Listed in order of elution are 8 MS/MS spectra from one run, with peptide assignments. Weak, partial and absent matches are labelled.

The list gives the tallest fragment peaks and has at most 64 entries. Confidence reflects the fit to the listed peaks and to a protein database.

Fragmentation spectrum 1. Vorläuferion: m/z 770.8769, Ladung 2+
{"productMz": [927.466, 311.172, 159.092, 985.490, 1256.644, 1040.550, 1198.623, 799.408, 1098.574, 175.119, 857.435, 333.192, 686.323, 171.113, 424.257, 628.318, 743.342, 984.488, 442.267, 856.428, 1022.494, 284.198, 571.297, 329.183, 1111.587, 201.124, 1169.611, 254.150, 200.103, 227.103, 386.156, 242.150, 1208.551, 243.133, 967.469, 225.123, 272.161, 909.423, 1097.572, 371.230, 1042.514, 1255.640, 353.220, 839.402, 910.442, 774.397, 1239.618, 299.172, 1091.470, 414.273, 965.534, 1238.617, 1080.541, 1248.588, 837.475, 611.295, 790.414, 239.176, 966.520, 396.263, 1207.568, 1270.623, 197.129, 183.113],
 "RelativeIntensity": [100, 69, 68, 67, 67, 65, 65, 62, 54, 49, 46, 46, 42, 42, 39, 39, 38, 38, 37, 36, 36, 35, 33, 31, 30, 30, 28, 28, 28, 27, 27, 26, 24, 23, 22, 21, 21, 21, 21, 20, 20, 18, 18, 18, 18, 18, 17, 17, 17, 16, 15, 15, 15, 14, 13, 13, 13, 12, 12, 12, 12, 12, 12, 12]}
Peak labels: none made
ID: unidentified

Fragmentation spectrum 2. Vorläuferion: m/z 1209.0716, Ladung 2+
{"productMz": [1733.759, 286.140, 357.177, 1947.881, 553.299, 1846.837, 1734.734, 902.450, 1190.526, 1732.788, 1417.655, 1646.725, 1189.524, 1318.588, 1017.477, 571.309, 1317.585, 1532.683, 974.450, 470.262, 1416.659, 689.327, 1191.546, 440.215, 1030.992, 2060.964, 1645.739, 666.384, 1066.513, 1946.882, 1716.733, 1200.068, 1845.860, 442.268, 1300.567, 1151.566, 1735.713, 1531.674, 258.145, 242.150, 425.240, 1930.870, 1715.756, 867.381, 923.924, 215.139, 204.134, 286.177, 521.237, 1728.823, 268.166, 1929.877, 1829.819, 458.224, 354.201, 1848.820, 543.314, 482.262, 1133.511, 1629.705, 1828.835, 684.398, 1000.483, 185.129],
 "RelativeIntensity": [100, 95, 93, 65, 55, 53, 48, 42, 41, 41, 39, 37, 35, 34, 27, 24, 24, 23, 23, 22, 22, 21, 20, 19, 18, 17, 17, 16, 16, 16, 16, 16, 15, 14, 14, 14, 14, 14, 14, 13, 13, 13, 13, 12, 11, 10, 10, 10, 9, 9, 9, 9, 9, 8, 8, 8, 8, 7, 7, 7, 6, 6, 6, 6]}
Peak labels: none made
ID: not identified

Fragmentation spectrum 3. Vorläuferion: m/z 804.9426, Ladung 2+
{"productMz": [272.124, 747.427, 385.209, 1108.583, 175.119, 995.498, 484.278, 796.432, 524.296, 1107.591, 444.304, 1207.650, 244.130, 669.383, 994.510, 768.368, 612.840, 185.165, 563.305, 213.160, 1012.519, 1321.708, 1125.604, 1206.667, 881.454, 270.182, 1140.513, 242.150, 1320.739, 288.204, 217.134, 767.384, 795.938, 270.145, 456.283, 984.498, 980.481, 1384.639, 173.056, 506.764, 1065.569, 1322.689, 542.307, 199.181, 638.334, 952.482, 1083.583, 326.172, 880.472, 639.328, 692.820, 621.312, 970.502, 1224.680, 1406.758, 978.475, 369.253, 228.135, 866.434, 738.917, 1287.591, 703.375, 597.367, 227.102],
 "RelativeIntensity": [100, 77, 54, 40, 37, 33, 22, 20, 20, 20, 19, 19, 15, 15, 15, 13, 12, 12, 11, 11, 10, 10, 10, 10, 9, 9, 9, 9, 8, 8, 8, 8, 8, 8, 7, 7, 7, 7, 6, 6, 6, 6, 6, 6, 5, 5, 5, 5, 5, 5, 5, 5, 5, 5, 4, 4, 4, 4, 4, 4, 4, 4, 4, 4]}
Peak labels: 175.119 (y1) | 288.204 (y2) | 444.304 (y3) | 1012.519 (y8) | 506.764 (y8^2+) | 1125.604 (y9) | 563.305 (y9^2+) | 1224.680 (y10) | 612.840 (y10^2+) | 669.383 (y11^2+) | 747.427 (y13^2+) | 173.056 (b2) | 272.124 (b3) | 385.209 (b4) | 484.278 (b5) | 597.367 (b6) | 524.296 (y4-NH3) | 638.334 (y5-H2O) | 639.328 (y5-NH3) | 767.384 (y6-H2O) | 768.368 (y6-NH3) | 880.472 (y7-H2O) | 881.454 (y7-NH3) | 994.510 (y8-H2O) | 995.498 (y8-NH3) | 1107.591 (y9-H2O) | 1108.583 (y9-NH3) | 1206.667 (y10-H2O) | 1207.650 (y10-NH3) | 1320.739 (y11-NH3) | 738.917 (y13-NH3^2+) | 244.130 (a3) | 456.283 (a5) | 795.938 (prec-H2O^2+) | 796.432 (prec-NH3^2+) | 185.165 (internal-VL-CO) | 213.160 (internal-VL) | 228.135 (internal-IN) | 270.182 (internal-GVL) | 369.253 (internal-GVLV)
ID: DGVLVINIEDD(-18.01)RIR
Certainty: 50%
Could also be: DGVLVINIED(-18.01)DRIR (35%)
Too few site-determining ions to place the modification firmly.

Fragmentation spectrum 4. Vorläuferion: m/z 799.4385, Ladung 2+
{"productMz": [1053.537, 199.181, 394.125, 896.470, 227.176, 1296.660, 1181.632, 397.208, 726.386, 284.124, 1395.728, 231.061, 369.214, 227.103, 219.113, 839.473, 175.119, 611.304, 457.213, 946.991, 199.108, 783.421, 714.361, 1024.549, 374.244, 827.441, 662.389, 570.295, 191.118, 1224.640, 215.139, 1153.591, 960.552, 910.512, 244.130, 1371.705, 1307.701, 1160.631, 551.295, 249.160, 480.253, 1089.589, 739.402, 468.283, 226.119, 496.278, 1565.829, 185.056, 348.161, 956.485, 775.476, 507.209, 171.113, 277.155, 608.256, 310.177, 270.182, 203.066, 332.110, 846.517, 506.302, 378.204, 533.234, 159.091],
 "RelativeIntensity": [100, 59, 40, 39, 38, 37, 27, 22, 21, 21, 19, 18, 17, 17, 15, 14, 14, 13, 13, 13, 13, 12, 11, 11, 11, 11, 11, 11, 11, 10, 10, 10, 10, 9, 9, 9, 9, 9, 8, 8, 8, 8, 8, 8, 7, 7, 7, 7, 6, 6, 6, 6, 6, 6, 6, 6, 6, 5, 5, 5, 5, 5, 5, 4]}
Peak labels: 310.177 (y2) | 457.213 (y3) | 570.295 (y4) | 726.386 (y5) | 839.473 (y6) | 910.512 (y7) | 1024.549 (y8) | 1153.591 (y9) | 1224.640 (y10) | 1371.705 (y11) | 227.176 (b2) | 374.244 (b3) | 506.302 (y4-CH4SO) | 662.389 (y5-CH4SO) | 775.476 (y6-CH4SO) | 960.552 (y8-CH4SO) | 1089.589 (y9-CH4SO) | 1160.631 (y10-CH4SO) | 1307.701 (y11-CH4SO) | 199.181 (a2)
ID: LIFAENAIK(+27.99)LM(+15.99)YK
Certainty: 90%
Molecular formula: C75H120N16O20S; Calculated monoisotopic mass: 1596.8586 Da

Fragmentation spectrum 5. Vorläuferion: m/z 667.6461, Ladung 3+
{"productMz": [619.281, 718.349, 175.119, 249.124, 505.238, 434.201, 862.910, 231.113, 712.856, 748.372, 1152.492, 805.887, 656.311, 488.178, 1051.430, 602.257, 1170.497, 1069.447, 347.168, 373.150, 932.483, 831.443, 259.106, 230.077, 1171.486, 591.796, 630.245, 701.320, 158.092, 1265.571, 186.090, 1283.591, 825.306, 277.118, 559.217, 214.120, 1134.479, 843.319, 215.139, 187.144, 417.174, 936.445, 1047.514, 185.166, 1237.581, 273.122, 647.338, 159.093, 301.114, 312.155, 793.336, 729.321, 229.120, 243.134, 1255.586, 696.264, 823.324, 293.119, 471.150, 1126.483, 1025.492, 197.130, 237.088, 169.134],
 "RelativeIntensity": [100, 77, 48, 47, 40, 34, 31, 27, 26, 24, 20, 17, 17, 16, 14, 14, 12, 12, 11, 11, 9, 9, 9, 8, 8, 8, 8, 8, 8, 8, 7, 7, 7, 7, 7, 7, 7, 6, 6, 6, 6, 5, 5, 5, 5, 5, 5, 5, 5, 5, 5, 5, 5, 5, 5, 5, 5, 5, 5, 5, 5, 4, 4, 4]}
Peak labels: 175.119 (y1) | 347.168 (y3) | 434.201 (y4) | 505.238 (y5) | 619.281 (y6) | 718.349 (y7) | 932.483 (y9) | 591.796 (y11^2+) | 656.311 (y12^2+) | 712.856 (y13^2+) | 748.372 (y14^2+) | 805.887 (y15^2+) | 862.910 (y16^2+) | 936.445 (y17^2+) | 277.118 (b2) | 1069.447 (b9) | 1170.497 (b10) | 1283.591 (b11) | 158.092 (y1-NH3) | 273.122 (y2-NH3) | 417.174 (y4-NH3) | 602.257 (y6-NH3) | 701.320 (y7-NH3) | 259.106 (b2-H2O) | 373.150 (b3-H2O) | 488.178 (b4-H2O) | 559.217 (b5-H2O) | 1051.430 (b9-H2O) | 1152.492 (b10-H2O) | 1265.571 (b11-H2O) | 249.124 (a2) | 1255.586 (a11) | 187.144 (internal-TI-CO) | 197.130 (internal-TI-H2O) | 214.120 (internal-VN) | 215.139 (internal-TI) | 230.077 (internal-ND) | 243.134 (internal-LE) | 301.114 (internal-NDA)
ID: EFNDALELDTIVNASGDR with a sodium ion in place of a proton (+21.982 Da) (unlocalised)
Certainty: 90%

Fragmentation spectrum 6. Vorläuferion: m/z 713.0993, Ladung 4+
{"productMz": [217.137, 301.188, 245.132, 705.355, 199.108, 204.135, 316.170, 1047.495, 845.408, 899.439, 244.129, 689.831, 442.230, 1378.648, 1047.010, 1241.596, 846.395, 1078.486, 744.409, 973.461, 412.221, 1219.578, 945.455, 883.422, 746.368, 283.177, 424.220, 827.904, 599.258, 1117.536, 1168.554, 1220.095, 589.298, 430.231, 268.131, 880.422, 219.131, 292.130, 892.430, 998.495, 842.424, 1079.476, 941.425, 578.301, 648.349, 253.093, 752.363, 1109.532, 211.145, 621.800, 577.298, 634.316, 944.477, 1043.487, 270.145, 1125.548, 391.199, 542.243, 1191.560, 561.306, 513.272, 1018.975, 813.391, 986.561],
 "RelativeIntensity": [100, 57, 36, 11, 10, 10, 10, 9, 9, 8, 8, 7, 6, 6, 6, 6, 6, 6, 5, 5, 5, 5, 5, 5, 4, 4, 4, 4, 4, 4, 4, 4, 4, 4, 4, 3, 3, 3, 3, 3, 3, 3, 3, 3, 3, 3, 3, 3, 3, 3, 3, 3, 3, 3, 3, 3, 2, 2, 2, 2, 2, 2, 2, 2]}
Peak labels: 204.135 (y2) | 301.188 (y3) | 430.231 (y4) | 577.298 (y5) | 705.355 (y7) | 842.424 (y8) | 899.439 (y9) | 998.495 (y10) | 1241.596 (y12) | 1378.648 (y13) | 689.831 (y13^2+) | 746.368 (y14^2+) | 827.904 (y15^2+) | 973.461 (y17^2+) | 1047.010 (y18^2+) | 1168.554 (y20^2+) | 845.408 (y22^3+) | 245.132 (b2) | 316.170 (b3) | 283.177 (y3-H2O) | 412.221 (y4-H2O) | 1109.532 (y11-NH3) | 883.422 (y16-NH3^2+) | 589.298 (b10-H2O^2+) | 217.137 (a2) | 199.108 (internal-PT) | 244.129 (internal-SK(+27.99)) | 253.093 (internal-HD) | 270.145 (internal-APT) | 292.130 (internal-YQ) | 391.199 (internal-SK(+27.99)F) | 442.230 (internal-PTSK(+27.99)) | 752.363 (internal-PTSK(+27.99)FY)
ID: MIAPTSK(+27.99)FYQYIHDQVGHGAFEPGK
Certainty: 80%
Could also be: MIAPTS(+27.99)KFYQYIHDQVGHGAFEPGK (5%)
Too few site-determining ions to place the modification firmly.

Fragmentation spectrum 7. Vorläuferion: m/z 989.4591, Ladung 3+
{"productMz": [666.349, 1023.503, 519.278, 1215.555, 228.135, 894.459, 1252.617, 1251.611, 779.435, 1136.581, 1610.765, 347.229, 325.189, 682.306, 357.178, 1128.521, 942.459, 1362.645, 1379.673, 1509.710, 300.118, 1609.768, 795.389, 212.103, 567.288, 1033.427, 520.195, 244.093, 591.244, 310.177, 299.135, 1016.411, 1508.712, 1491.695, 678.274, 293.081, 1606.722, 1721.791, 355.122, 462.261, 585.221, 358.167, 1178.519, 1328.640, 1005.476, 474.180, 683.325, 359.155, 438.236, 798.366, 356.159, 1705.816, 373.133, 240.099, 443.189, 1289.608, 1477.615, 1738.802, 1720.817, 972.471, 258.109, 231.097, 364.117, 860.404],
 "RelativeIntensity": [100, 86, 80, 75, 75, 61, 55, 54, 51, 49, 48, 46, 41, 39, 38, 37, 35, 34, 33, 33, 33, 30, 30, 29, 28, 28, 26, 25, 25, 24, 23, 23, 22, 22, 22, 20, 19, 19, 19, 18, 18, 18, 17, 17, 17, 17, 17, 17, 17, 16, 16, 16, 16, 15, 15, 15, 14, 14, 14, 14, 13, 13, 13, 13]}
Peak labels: 347.229 (y3) | 462.261 (y4) | 519.278 (y5) | 666.349 (y6) | 779.435 (y7) | 894.459 (y8) | 1023.503 (y9) | 1136.581 (y10) | 1251.611 (y11) | 1379.673 (y12) | 1508.712 (y13) | 1609.768 (y14) | 228.135 (b2) | 357.178 (b3) | 591.244 (b5) | 678.274 (b6) | 1033.427 (b10) | 1362.645 (y12-NH3) | 1491.695 (y13-NH3) | 860.404 (y15-H2O^2+) | 1016.411 (b10-NH3) | 212.103 (internal-PN) | 231.097 (internal-TE) | 240.099 (internal-EQ-H2O) | 244.093 (internal-QD) | 258.109 (internal-EQ) | 293.081 (internal-EM(+31.99)) | 299.135 (internal-PNS) | 325.189 (internal-PVQ) | 356.159 (internal-SGPN) | 359.155 (internal-QTE) | 364.117 (internal-EM(+31.99)A) | 1252.617 (y11 iso1) | 1509.710 (y13 iso1) | 1610.765 (y14 iso1)
ID: NIEM(+31.99)ASGPNSPVQTEQDIEDIFGDSLK
Certainty: 85%
Molecular formula: C124H196N32O50S; Calculated monoisotopic mass: 2965.3499 Da

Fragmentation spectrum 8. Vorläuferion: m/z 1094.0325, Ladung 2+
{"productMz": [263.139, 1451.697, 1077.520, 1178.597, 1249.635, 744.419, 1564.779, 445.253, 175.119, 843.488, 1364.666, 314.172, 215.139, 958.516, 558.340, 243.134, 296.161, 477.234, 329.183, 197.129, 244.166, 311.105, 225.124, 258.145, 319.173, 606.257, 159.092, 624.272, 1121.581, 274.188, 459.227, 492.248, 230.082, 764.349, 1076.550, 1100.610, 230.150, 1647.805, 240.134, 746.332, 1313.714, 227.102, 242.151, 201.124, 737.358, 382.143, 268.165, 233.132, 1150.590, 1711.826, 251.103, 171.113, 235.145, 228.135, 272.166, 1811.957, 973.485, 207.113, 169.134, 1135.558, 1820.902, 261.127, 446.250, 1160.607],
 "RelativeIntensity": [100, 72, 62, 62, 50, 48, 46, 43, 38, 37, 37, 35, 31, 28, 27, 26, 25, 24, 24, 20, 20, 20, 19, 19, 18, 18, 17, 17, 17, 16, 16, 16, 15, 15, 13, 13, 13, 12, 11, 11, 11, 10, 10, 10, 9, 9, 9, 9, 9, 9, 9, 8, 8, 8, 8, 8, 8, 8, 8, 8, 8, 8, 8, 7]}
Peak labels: 175.119 (y1) | 274.188 (y2) | 445.253 (y4) | 558.340 (y5) | 744.419 (y6) | 843.488 (y7) | 958.516 (y8) | 1121.581 (y9) | 1178.597 (y10) | 1249.635 (y11) | 1364.666 (y12) | 1451.697 (y13) | 1564.779 (y14) | 258.145 (b2) | 329.183 (b3) | 492.248 (b4) | 240.134 (b2-H2O) | 230.150 (a2) | 171.113 (internal-LG) | 201.124 (internal-LS) | 159.092 (immonium W)
ID: (+57.02)-SLAYMLSDAGYDVWLGNVR
Certainty: 60%

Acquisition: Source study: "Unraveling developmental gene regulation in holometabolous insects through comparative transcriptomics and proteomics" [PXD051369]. The sample was sourced from Bombyx mori. Recorded for this sample: material: whole animal; time: egg, freshly laid (white); stage: egg. Proteins were digested with trypsin. The measurements used Orbitrap Exploris 480 as the mass spectrometer and HCD for fragmentation.